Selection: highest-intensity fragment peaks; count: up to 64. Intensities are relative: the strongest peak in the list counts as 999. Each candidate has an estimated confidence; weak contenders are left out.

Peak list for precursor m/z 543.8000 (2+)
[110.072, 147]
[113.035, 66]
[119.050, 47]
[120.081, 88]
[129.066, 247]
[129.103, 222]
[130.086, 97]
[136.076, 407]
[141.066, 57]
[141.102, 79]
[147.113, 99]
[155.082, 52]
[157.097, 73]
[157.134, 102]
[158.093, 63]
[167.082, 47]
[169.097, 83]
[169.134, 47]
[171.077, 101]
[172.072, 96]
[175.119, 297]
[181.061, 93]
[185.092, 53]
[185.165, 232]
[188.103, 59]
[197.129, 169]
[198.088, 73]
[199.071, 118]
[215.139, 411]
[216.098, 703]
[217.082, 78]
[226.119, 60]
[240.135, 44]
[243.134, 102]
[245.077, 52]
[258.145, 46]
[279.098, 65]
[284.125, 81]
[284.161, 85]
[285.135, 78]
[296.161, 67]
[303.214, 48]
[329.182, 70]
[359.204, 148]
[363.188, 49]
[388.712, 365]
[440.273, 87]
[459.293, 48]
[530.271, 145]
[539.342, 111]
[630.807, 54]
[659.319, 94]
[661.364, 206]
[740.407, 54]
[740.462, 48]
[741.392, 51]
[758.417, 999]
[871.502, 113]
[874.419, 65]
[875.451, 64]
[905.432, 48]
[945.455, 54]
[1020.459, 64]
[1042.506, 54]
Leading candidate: TNLPSNTALR (strong)
Modified residues: none | Calculated monoisotopic mass: 1085.5829 Da | Mass error: +2.3 ppm | Share of listed intensity explained: 34% | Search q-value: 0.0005 | Residues the ladder does not order: T1-N2, S5-L9
Peaks accounted for: 158.093 y1-NH3, 175.119 y1, 188.103 a2, 198.088 b2-H2O, 199.071 b2-NH3, 216.098 b2, 329.182 b3, 661.364 y6, 740.407 y7-H2O, 741.392 y7-NH3, 758.417 y7, 871.502 y8

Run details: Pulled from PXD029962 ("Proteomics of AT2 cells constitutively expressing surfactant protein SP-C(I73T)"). Organism(s): Mus musculus. Proteomic comparison of isolated lung alveolar type 2 cells from postnatal day 21 mice. Mice carry the surfactant protein C I73T knock-in mutation, with or without AT2-specific Emc3 deletion, and are compared with controls. The aim is to see how Emc3 loss changes the proteome altered by the mutation. Conditions of this sample: strain: C57BL/6J; material: isolated lung alveolar type 2 cells; genotype: wild type (WT/CreERT). Peptides were generated by digestion with trypsin. Recorded with HCD fragmentation (instrument: Q Exactive HF).